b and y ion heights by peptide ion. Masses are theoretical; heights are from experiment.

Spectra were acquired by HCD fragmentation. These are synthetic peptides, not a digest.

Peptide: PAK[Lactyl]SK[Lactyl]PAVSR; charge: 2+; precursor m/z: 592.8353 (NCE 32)
169.0972 37 b2
175.1190 46 y1
262.1510 27 y2
365.2163 3 y6²⁺
369.2133 53 b3
408.7323 6 y7²⁺
412.7292 3 b7²⁺
456.2453 11 b4
462.2635 2 b8²⁺
505.7795 2 b9²⁺
508.7904 16 y8²⁺
529.3093 89 y5
544.3090 7 y9²⁺
656.3614 13 b5
729.4254 18 y6
816.4574 100 y7
923.5197 16 b8
1010.5517 46 b9
1016.5735 36 y8
1087.6106 24 y9

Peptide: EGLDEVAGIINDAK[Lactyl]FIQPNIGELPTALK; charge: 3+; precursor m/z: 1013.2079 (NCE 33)
147.1128 8 y1
187.0713 4 b2
260.1969 5 y2
300.1554 7 b3
331.2340 5 y3
415.1823 7 b4
432.2816 3 y4
529.3344 60 y5
544.2249 5 b5
576.8348 9 y11²⁺
642.4185 19 y6
643.2933 7 b6
714.3304 6 b7
771.3519 13 b8
771.4611 4 y7
828.4825 39 y8
884.4360 23 b9
941.5666 12 y9
992.0071 2 b18²⁺
997.5201 7 b10
1055.6095 8 y10
1111.5630 2 b11
1152.6624 100 y11
1226.5900 4 b12
1280.7208 10 y12
1297.6271 17 b13
1393.8049 8 y13
1497.7432 5 b14
1540.8734 6 y14

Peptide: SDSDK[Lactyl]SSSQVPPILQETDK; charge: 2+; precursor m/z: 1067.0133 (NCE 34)
147.1128 6 y1
203.0663 2 b2
363.1874 3 y3
405.1252 3 b4
492.2300 4 y4
605.2413 7 b5
620.2886 5 y5
692.2733 4 b6
733.3727 13 y6
779.3054 2 b7
943.5095 8 y8
1040.5623 100 y9
1139.6306 7 y10
1354.7213 3 y12
1441.7533 5 y13

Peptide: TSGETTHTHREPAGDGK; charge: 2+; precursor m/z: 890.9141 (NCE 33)
147.1128 28 y1
204.1343 100 y2
319.1612 22 y3
376.1827 42 y4
447.2198 40 y5
577.2464 2 b6
1406.6771 10 y13
1535.7197 17 y14
1592.7412 4 y15

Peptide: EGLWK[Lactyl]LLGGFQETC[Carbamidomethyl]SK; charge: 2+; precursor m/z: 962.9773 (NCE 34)
147.1128 100 y1
187.0713 23 b2
300.1554 32 b3
651.3481 41 b11²⁺
1301.6888 64 b11

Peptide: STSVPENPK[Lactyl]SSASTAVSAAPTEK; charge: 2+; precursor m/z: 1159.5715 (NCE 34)
474.2558 100 y4
545.2930 27 y5
616.3301 11 y6
703.3621 54 y7
802.4123 20 y16²⁺
802.4305 20 y8
972.4814 31 y19²⁺
1061.5474 22 y11
1132.5845 12 y12
1219.6165 24 y13
1306.6486 39 y14
1603.8174 47 y16

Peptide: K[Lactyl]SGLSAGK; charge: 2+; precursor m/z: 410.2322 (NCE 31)
147.1128 26 y1
204.1343 34 y2
275.1714 13 y3
288.1554 14 b2
337.1794 5 b7²⁺
362.2034 22 y4
458.2609 2 b4
475.2875 4 y5
532.3090 62 y6
545.2930 2 b5
619.3409 100 y7
673.3515 32 b7

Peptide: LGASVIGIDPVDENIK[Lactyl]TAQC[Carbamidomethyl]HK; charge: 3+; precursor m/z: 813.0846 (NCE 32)
147.1128 46 y1
171.1128 50 b2
242.1499 45 b3
329.1819 34 b4
428.2504 10 b5
472.7346 100 y7²⁺
598.3559 2 b7
757.8670 6 y12²⁺
826.4669 14 b9
933.4964 4 b18²⁺
1171.5889 16 y9

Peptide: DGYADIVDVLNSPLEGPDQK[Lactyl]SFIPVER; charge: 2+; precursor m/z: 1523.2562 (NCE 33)
175.1190 12 y1
304.1616 5 y2
336.1190 11 b3
407.1561 6 b4
500.2827 100 y4
522.1830 23 b5
613.3668 9 y5
635.2672 12 b6
734.3356 5 b7
847.4672 9 y7
849.3625 17 b8
948.4309 12 b9
1175.6418 16 y9
1387.7216 7 y11
1444.7430 28 y12
1783.9225 15 y15

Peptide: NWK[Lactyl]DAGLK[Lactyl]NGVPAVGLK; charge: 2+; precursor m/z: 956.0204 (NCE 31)
147.1128 100 y1
260.1969 5 y2
301.1295 11 b2
317.2183 19 y3
416.2867 7 y4
487.3239 3 y5
501.2456 20 b3
584.3766 77 y6
616.2725 5 b4
683.4450 4 y7
687.3097 7 b5
740.4665 6 y8
744.3311 2 b6
854.5094 9 y9
857.4152 6 b7
1054.6255 9 y10
1057.5312 2 b8
1167.7096 1 y11
1224.7311 14 y12
1228.5957 5 b10
1295.7682 7 y13
1410.7952 11 y14
1610.9113 3 y15

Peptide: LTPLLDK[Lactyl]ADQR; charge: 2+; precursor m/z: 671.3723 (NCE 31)
175.1190 37 y1
215.1390 25 b2
303.1775 63 y2
345.1825 2 y5²⁺
402.6960 1 y6²⁺
418.2045 6 y3
425.2758 2 b4
427.2551 1 b7²⁺
489.2416 15 y4
515.7800 1 y8²⁺
520.2871 1 b9²⁺
564.3064 100 y9²⁺
584.3164 1 b10²⁺
614.8303 5 y10²⁺
689.3577 23 y5
804.3846 32 y6
917.4687 44 y7
924.5400 1 b8
1030.5527 17 y8
1127.6055 27 y9

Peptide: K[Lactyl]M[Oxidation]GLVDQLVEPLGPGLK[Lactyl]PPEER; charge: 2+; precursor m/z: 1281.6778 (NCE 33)
175.1190 14 y1
304.1616 10 y2
348.1588 11 b2
405.1802 12 b3
518.2643 11 b4
530.2569 6 y4
617.3327 11 b5
627.3097 100 y5
732.3597 9 b6
827.4258 13 y6
860.4182 5 b7
973.5023 9 b8
973.5151 9 y17²⁺
1072.5707 8 b9
1094.5841 21 y9
1151.6055 35 y10
1201.6133 7 b10
1264.6896 6 y11
1361.7423 90 y12
1490.7849 31 y13
1589.8534 22 y14
1702.9374 9 y15
1946.0229 5 y17

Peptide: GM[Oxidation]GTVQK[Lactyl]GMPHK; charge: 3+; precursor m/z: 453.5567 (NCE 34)
147.1128 15 y1
191.1159 2 y3²⁺
205.0641 15 b2
262.0856 3 b3
284.1717 25 y2
285.1469 1 y5²⁺
363.1333 2 b4
381.2245 100 y3
385.2049 5 y6²⁺
395.6918 1 b7²⁺
449.2342 6 y7²⁺
462.2017 3 b5
498.7684 5 y8²⁺
512.2650 6 y4
569.2864 63 y5
577.8030 1 y10²⁺
590.2603 1 b6
769.4025 40 y6
897.4611 10 y7
996.5295 7 y8